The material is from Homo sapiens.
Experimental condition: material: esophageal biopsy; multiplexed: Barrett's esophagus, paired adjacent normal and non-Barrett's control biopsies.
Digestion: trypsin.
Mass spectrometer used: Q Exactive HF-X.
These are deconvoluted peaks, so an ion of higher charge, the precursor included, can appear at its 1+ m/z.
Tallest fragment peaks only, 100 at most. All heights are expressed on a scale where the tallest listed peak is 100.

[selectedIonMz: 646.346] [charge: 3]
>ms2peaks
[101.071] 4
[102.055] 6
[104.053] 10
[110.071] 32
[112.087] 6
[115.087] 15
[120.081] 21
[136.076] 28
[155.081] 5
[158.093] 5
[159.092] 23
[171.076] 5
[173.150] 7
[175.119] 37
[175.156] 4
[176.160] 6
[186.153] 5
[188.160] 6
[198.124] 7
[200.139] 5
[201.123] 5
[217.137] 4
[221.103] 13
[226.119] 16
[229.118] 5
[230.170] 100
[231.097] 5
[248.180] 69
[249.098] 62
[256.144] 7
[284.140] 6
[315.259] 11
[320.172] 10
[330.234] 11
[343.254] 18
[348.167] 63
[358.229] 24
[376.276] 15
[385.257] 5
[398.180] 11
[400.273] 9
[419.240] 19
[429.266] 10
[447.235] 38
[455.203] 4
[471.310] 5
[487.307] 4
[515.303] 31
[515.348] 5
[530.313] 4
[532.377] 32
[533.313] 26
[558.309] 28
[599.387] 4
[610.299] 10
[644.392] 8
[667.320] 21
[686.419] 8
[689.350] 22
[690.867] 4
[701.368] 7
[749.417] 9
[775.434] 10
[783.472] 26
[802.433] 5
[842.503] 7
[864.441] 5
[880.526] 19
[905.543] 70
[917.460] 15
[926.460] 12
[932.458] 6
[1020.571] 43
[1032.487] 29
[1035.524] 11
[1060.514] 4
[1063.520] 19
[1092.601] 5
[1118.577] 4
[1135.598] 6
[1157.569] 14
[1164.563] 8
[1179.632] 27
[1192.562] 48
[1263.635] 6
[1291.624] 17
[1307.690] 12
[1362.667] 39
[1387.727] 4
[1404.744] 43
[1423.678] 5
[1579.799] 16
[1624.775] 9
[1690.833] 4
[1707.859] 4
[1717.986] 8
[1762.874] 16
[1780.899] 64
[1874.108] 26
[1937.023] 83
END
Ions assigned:
- 230.17: whole tag
- 1937.02: prec
- 905.54: y5
- 1020.57: y6
- 175.12: y1
- 532.38: y2
- 1032.49: b7
- 558.31: b3
- 358.23: b1
- 689.35: b4
- 1579.80: y11
- 917.46: b6
- 330.23: a1
- 104.05: imm. M
- 429.27: b2
- 775.43: y4-NH3
- 644.39: y3-NH3
- 112.09: imm. R-NH3
- 102.06: imm. E
- 1135.60: y7
- 158.09: y1-NH3
- 515.35: y2-NH3
- 802.43: b5
- 101.07: imm. Q
- 1118.58: y7-NH3
- 530.31: a3
First choice: (+229.16)-QAEMLDDLMEK(+229.16)R (confident, 99%)
Mods: a TMT 6/10/11-plex tag on the N-terminus and a TMT 6/10/11-plex tag on K11 | Cleavages seen: 9 of 11 | Source protein: Adenylate kinase 2, mitochondrial (AK2, P54819) | Order not fixed by the main ion series: L8-E10